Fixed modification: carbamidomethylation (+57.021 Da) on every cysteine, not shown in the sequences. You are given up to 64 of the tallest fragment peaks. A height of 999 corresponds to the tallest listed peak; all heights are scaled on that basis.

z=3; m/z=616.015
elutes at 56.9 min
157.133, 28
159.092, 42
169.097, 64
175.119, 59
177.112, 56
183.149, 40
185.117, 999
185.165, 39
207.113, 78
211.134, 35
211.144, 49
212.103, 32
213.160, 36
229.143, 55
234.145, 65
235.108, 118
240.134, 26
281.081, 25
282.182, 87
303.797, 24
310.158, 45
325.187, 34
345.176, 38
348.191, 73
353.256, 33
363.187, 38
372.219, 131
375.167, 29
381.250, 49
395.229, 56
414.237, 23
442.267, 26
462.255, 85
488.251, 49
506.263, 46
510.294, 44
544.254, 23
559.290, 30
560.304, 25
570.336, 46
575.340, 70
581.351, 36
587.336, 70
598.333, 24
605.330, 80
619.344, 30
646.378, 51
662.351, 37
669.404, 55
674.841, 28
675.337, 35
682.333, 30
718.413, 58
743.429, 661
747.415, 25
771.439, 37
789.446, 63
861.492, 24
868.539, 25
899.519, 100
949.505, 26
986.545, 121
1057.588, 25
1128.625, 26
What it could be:
1. YALVSAIAASGVPALVQ(deam)SK, probability 0.99
PTMs: deamidation on Q17; Intensity explained: 49%; Backbone bonds with an ion: 13 of 18; Observed mass: 1845.023 Da; Order taken from the database: Y1-A2, V4-A6, G11-V12, S18-K19
Ions assigned:
157.133, 28 [unassigned]
159.092, 42 [unassigned]
169.097, 64 [PA internal]
175.119, 59 [unassigned]
177.112, 56 [unassigned]
183.149, 40 [unassigned]
185.117, 999 [unassigned]
185.165, 39 [LV-28 internal]
207.113, 78 [a2]
211.134, 35 [unassigned]
211.144, 49 [unassigned]
212.103, 32 [unassigned]
213.160, 36 [LV internal]
229.143, 55 [unassigned]
234.145, 65 [y2]
235.108, 118 [b2]
240.134, 26 [unassigned]
281.081, 25 [unassigned]
282.182, 87 [PAL internal]
303.797, 24 [unassigned]
310.158, 45 [unassigned]
325.187, 34 [GVPA internal]
345.176, 38 [y3-18]
348.191, 73 [b3]
353.256, 33 [unassigned]
363.187, 38 [y3]
372.219, 131 [y7^2]
375.167, 29 [unassigned]
381.250, 49 [VPAL internal]
395.229, 56 [unassigned]
414.237, 23 [unassigned]
442.267, 26 [unassigned]
462.255, 85 [y4]
488.251, 49 [unassigned]
506.263, 46 [unassigned]
510.294, 44 [PALVQ(deam) internal]
544.254, 23 [unassigned]
559.290, 30 [unassigned]
560.304, 25 [unassigned]
570.336, 46 [unassigned]
575.340, 70 [y5]
581.351, 36 [unassigned]
587.336, 70 [unassigned]
598.333, 24 [unassigned]
605.330, 80 [b6]
619.344, 30 [unassigned]
646.378, 51 [y6]
662.351, 37 [unassigned]
669.404, 55 [unassigned]
674.841, 28 [unassigned]
675.337, 35 [unassigned]
682.333, 30 [unassigned]
718.413, 58 [b7]
743.429, 661 [y7]
747.415, 25 [unassigned]
771.439, 37 [b8-18]
789.446, 63 [b8]
861.492, 24 [unassigned]
868.539, 25 [unassigned]
899.519, 100 [y9]
949.505, 26 [unassigned]
986.545, 121 [y10]
1057.588, 25 [y11]
1128.625, 26 [y12]

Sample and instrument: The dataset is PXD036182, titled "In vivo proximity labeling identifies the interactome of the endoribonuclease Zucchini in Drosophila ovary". The biological source of the sample is Drosophila melanogaster. The sample: material: ovary; extract: streptavidin-enriched biotinylated peptides. Cleavage enzyme: trypsin. Data were collected with HCD fragmentation on Orbitrap Eclipse.